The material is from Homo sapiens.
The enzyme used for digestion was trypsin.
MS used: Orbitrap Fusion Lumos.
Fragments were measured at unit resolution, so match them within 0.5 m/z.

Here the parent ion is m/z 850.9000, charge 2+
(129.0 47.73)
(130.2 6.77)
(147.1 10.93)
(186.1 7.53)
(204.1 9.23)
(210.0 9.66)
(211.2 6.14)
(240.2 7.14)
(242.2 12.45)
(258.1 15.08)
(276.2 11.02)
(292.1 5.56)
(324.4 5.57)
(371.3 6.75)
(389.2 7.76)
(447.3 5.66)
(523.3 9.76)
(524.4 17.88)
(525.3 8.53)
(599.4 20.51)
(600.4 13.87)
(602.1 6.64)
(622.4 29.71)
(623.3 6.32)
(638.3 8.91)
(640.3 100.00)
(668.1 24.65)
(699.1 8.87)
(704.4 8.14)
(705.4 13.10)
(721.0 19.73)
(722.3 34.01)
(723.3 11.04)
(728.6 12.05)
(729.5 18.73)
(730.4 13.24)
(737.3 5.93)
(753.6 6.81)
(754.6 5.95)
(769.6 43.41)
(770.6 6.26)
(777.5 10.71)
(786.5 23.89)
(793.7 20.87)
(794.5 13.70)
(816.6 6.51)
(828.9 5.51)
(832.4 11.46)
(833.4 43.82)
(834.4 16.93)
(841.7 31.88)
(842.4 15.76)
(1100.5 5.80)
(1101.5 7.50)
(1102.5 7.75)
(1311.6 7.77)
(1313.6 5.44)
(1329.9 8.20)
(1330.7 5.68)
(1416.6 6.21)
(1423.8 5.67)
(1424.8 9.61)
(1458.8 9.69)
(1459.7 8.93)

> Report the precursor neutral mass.
The calculation (m/z − 1.00728) × 2 returns 1699.785 Da.

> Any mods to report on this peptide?
Yes, it bears oxidation on M3.

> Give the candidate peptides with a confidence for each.
KNM[Oxidation]IENSYLSDNTR [near certain]

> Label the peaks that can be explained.
b7 (833.4); precursor-18^2 (841.7); y12-18^2 (721.0); b7+i (834.4); y2-18 (258.1); y6 (705.4); y2 (276.2); y12 (1458.8); y12+i (1459.7)

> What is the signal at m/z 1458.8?
You are looking at y12 at m/z 1458.8, which corresponds to the last 12 residues (MIENSYLSDNTR), charge 1+.

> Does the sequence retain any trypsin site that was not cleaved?
1; cleavage was missed after K1.